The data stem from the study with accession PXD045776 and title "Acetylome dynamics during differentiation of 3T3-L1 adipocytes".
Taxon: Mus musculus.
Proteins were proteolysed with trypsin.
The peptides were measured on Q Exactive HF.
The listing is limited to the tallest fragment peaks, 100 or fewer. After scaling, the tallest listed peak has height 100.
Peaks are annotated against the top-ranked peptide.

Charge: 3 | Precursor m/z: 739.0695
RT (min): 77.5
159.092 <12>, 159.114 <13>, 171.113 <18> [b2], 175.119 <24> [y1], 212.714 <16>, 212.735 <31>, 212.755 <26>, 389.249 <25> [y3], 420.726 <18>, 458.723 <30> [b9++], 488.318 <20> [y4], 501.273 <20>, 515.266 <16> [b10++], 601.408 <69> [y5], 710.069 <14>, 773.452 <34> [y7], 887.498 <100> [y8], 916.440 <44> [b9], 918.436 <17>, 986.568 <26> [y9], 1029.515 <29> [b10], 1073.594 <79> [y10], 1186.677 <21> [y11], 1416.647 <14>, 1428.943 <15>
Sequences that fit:
1) VAGM(ox)AKPNMIISVNGDLVTIR 75%
2) VAGMAKPNM(ox)IISVNGDLVTIR 25%
Species: Mus musculus